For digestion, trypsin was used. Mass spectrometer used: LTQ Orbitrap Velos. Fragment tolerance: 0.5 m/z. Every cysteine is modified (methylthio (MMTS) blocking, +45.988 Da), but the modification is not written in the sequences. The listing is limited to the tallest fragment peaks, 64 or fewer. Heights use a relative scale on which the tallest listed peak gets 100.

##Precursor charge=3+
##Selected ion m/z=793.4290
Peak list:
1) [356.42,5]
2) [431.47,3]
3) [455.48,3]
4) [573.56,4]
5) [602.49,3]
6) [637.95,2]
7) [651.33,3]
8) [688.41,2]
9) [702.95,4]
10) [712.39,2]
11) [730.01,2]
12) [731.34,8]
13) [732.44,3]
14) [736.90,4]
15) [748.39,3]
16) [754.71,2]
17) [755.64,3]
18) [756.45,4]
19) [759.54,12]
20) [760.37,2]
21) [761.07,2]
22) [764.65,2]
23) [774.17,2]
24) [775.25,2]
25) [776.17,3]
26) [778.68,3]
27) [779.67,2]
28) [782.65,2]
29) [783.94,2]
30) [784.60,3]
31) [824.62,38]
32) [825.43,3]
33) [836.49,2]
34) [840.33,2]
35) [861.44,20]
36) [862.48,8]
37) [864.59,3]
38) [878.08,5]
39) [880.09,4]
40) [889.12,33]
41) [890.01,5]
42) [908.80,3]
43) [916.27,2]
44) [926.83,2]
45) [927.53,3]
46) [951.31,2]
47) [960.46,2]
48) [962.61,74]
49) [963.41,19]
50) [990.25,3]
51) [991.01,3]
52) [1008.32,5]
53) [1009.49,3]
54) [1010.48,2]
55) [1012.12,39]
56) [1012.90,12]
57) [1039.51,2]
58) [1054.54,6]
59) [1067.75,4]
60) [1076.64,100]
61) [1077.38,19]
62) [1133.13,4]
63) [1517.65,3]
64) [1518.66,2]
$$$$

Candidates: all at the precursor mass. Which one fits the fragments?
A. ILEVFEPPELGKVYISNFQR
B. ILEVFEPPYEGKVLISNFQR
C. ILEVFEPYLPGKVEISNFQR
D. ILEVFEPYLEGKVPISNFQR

Best fit: D
Number of matched b and y ions: 16 for A, 14 for B, 15 for C and 21 for D.

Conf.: almost certain
Matched peaks:
  431.47 y7++
  573.56 y10++
  602.49 b5
  637.95 y11++
  651.33 y5
  731.34 b6
  732.44 b6 isotope
  759.54 b13++
  776.17 y13++
  824.62 y14++
  861.44 y7
  862.48 y7 isotope
  864.59 b15++
  889.12 y15++
  960.46 y8
  962.61 y16++
  1012.12 y17++
  1076.64 y18++
  1133.13 y19++
  1517.65 b13
  1518.66 b13 isotope